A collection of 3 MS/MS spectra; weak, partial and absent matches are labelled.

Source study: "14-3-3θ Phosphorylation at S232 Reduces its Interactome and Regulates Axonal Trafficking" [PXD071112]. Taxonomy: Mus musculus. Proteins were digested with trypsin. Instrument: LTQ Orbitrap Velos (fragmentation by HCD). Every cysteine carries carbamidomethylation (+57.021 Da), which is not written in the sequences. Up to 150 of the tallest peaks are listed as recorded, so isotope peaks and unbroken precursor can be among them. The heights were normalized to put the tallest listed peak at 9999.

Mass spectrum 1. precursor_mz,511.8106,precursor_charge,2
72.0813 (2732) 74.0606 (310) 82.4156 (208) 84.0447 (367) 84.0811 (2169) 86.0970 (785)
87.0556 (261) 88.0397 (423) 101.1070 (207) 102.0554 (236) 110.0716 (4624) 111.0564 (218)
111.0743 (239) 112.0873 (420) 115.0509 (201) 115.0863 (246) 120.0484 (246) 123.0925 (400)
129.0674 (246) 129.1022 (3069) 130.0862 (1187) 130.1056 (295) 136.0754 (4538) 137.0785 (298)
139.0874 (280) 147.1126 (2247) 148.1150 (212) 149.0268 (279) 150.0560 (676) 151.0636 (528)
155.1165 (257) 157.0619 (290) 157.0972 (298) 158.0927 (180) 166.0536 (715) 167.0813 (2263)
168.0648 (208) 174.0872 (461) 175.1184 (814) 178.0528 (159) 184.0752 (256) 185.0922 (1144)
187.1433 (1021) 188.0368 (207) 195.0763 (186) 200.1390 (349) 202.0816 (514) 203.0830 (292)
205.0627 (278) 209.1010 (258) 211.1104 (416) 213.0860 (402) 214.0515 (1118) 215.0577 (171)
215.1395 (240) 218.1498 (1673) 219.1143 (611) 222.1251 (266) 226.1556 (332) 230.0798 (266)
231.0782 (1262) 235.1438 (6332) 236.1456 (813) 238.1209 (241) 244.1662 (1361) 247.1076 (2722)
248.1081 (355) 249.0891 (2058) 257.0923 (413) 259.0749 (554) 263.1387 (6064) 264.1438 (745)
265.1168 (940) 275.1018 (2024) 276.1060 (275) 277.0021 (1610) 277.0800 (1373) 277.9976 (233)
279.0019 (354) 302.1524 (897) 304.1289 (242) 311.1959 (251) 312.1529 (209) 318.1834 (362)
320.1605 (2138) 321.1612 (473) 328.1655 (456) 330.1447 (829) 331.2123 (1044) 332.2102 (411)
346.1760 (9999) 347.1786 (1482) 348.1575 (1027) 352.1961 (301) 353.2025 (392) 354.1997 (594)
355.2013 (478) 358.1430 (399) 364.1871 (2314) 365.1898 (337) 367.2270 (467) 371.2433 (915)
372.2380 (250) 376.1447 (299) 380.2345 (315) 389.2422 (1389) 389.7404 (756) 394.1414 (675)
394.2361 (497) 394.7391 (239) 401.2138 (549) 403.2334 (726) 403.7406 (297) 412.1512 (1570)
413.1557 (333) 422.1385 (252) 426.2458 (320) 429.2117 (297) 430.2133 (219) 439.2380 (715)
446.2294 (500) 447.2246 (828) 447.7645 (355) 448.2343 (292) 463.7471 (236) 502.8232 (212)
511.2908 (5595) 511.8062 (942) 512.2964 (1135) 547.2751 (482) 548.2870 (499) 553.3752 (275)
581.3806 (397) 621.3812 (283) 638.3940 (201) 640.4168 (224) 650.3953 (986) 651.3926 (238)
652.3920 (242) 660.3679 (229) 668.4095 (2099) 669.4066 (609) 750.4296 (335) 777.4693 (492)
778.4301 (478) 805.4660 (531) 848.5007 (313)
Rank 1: TLRPLSHAK, probability 0.60 / anything else, probability 0.40
Peaks accounted for: 110.0716: imm(H), 129.1022: y1-H2O, 147.1126: y1, 84.0811: imm(K-NH3), 668.4095: b6, 218.1498: y2, 130.0862: y1-NH3, 187.1433: a2, 650.3953: b6-H2O, 511.8062: precursor^2+, 371.2433: b3, 86.0970: imm(L/I), 403.2334: b7^2+, 669.4066: b6 13C, 805.4660: b7, 394.2361: b7-H2O^2+, 777.4693: a7, 112.0873: imm(R-NH3), 581.3806: b5, 318.1834: y6-NH3^2+, 200.1390: y2-H2O, 74.0606: a1, 130.1056: y1-H2O 13C, 215.1395: b2, 111.0743: imm(H) 13C, 394.7391: b7-H2O^2+ 13C, 651.3926: b6-H2O 13C, 640.4168: a6, 148.1150: y1 13C, 101.1070: imm(K)

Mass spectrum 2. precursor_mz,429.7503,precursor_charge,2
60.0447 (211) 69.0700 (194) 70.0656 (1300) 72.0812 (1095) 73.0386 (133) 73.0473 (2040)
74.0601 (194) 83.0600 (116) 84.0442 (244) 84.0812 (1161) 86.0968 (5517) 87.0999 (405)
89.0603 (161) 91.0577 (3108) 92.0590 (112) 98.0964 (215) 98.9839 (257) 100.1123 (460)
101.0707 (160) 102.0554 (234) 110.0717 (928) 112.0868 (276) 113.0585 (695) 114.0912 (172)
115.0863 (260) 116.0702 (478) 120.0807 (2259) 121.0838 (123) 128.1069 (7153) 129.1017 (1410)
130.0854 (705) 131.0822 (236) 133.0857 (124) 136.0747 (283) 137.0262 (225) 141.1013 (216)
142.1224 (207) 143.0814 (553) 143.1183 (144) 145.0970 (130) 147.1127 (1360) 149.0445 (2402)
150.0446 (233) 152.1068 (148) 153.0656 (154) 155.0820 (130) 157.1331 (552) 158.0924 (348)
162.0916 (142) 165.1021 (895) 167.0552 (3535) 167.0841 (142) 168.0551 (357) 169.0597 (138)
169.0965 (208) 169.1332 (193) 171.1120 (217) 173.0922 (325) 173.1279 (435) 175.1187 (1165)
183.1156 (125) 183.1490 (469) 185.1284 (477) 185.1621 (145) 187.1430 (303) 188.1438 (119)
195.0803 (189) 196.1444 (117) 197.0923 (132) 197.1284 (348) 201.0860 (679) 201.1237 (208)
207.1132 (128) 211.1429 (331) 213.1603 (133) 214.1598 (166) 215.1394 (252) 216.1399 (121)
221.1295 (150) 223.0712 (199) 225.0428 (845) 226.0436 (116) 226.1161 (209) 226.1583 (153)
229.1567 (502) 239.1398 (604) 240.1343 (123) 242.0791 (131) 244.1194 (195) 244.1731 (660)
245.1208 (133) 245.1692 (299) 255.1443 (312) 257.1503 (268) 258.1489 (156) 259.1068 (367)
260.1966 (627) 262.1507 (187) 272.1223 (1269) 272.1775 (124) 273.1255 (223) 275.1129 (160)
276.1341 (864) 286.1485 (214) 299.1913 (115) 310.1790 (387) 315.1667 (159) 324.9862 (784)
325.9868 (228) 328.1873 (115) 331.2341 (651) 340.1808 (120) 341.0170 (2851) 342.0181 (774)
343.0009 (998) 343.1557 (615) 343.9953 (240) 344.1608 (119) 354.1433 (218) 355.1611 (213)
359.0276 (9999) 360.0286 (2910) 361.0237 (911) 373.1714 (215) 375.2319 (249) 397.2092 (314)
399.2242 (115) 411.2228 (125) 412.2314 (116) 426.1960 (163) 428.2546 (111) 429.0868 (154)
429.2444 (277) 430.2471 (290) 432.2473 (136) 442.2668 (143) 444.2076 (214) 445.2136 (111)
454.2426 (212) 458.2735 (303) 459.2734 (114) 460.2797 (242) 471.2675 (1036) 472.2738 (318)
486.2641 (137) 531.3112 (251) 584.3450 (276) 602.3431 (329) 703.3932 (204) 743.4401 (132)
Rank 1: [Acetyl]-ITAAEALK, probability 0.75 / anything else, probability 0.25
Peaks accounted for: 128.1069: a1, 86.0968: imm(L/I), 129.1017: y1-H2O, 147.1127: y1, 272.1223: int AAE, 84.0812: imm(K-NH3), 130.0854: y1-NH3, 331.2341: y3, 260.1966: y2, 239.1398: b2-H2O, 229.1567: a2, 87.0999: imm(L/I) 13C, 310.1790: b3-H2O, 602.3431: y6, 584.3450: y6-H2O, 257.1503: b2, 531.3112: y5, 84.0442: imm(E-H2O), 460.2797: y4, 102.0554: imm(E), 273.1255: int AAE 13C, 373.1714: int TAAE, 703.3932: y7, 74.0601: imm(T), 442.2668: y4-H2O, 328.1873: b3, 399.2242: b4

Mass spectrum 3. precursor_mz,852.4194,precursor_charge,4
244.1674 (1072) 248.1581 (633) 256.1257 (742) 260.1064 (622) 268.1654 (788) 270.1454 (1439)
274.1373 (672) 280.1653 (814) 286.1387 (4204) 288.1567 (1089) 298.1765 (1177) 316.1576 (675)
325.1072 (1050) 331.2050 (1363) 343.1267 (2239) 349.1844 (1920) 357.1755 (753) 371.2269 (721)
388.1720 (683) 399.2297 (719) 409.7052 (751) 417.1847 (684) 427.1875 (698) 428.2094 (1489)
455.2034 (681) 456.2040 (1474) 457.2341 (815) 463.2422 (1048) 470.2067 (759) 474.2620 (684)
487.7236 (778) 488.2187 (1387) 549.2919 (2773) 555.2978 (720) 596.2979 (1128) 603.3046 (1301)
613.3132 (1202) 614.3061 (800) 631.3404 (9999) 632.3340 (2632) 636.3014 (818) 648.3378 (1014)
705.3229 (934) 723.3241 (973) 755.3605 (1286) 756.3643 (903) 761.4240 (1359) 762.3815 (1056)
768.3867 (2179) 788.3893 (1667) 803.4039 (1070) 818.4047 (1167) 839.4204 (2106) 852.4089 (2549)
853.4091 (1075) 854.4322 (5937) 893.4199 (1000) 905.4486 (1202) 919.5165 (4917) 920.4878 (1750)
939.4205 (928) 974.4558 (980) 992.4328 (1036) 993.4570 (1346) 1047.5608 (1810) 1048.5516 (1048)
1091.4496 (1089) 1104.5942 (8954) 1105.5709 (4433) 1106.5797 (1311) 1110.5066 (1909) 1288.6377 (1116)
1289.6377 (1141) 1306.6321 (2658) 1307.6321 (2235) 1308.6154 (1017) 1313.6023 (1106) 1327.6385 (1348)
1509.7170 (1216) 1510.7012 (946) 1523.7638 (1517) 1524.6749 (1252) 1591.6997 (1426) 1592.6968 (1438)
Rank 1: ATVGFDNISISLDCYLTISGEEKM[Oxidation]SLN[Deamidated]SVPK selected as M+1, probability 0.35 / anything else, probability 0.65
Peaks accounted for: 1105.5709: b11, 768.3867: y14^2+, 1106.5797: b11 13C, 905.4486: b9, 818.4047: b8, 244.1674: y2, 705.3229: b7